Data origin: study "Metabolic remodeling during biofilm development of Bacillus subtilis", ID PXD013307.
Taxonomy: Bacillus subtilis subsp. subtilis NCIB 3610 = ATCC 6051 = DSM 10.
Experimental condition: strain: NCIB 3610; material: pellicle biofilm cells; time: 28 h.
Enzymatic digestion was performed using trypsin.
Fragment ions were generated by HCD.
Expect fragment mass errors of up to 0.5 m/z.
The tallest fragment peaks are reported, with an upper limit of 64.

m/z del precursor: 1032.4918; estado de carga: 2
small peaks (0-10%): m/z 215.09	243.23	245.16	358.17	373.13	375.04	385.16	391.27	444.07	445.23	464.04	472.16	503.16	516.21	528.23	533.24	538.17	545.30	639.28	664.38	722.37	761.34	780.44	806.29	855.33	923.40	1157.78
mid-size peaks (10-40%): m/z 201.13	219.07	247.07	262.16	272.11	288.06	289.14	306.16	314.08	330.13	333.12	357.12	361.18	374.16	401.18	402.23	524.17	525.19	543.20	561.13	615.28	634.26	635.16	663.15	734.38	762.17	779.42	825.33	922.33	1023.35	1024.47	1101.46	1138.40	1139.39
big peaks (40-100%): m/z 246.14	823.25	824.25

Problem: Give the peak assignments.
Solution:
m/z 246.14: y2 +AR
m/z 361.18: y3 +D
m/z 524.17: y4 +Y
m/z 639.28: y5 +D
m/z 823.25: y7 +PS
m/z 922.33: y8 +V
m/z 1138.40: y10 +DT
m/z 219.07: b2 +AF
m/z 306.16: b3 +S
m/z 779.42: b7
m/z 806.29: y7-17
m/z 201.13: b2-18
m/z 288.06: b3-18
m/z 401.18: b4-18
m/z 761.34: b7-18
m/z 391.27: a4
m/z 538.17: a5
m/z 780.44: b7 13C
m/z 824.25: y7 13C

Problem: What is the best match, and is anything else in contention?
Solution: AFSLFNVFDTVPSDYDAR - high

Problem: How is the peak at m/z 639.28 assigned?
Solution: m/z 639.28 is assigned as y5, that is, the last 5 residues (DYDAR), charge 1+.

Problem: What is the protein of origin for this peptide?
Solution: Uncharacterized protein YodL (yodL, O30472), residues 49 to 66.

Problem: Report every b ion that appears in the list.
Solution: b2, b3 and b7.